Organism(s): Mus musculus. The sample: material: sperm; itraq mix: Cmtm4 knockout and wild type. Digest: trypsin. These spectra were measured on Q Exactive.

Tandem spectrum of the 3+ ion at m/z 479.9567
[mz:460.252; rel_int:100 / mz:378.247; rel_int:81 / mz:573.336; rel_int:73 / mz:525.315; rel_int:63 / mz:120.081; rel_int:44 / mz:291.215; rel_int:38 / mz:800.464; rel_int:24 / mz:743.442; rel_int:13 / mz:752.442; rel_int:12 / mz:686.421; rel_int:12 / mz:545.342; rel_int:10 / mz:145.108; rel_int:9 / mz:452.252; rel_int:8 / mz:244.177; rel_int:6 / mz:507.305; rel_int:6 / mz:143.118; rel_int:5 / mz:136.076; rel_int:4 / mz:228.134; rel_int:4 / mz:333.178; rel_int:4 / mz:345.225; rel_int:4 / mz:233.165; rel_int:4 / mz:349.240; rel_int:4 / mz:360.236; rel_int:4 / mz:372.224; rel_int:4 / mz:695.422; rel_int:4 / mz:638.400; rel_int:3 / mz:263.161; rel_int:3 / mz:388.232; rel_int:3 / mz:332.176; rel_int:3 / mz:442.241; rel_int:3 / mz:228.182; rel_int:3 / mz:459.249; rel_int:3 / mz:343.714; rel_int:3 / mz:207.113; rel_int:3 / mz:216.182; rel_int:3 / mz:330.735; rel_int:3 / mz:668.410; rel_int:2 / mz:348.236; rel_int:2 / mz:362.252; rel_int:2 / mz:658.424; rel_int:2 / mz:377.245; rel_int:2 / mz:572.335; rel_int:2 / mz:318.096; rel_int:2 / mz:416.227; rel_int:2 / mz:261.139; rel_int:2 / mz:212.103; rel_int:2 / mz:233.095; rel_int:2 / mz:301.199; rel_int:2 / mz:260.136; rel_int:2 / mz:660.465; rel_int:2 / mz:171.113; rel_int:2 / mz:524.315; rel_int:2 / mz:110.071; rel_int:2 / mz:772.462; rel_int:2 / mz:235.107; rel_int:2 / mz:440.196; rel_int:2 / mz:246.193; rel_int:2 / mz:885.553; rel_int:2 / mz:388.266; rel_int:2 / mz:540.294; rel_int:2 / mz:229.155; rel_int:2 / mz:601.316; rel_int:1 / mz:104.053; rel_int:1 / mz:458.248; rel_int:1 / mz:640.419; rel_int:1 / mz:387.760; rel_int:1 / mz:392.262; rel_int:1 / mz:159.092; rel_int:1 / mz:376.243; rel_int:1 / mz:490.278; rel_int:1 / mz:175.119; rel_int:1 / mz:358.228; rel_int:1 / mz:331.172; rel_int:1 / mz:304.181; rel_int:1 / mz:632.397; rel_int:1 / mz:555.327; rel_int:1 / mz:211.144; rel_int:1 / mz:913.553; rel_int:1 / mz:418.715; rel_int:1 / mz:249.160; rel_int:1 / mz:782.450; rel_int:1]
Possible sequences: {"(itraq4)-VTDLLGGLFSK(itraq4)": 0.99}
Elemental formula: C61[13C]6H112N14[15N]2O18 | Calculated monoisotopic mass: 1436.8483 Da | Precursor error: +0.0 ppm | Source protein: Mitochondrial import inner membrane translocase subunit TIM44 (Timm44, O35857) | Residues: 283-293 | Organism: Mus musculus | Precursor neutral mass: 1436.848 Da | Residues whose order the peaks leave open: none
Annotated peaks: F immonium at 120.08; internal-LG-CO at 143.12; whole tag at 145.11; internal-LG at 171.11; internal-FS-CO at 207.11; a(1) at 216.18; internal-LGG at 228.13; internal-FS at 235.11; b(1) at 244.18; y(3)++ at 263.16; y(1) at 291.22; b(2) at 345.23; y(2)-H2O at 360.24; y(2) at 378.25; b(3)-H2O at 442.24; b(3) at 460.25; y(3)-H2O at 507.31; y(3) at 525.32; a(4) at 545.34; b(4)-H2O at 555.33; b(4) at 573.34; y(4) at 638.40; a(5) at 658.42; b(5)-H2O at 668.41; b(5) at 686.42; y(5) at 695.42; b(6) at 743.44; y(6) at 752.44; b(7)-H2O at 782.45; b(7) at 800.46; a(8) at 885.55; b(8) at 913.55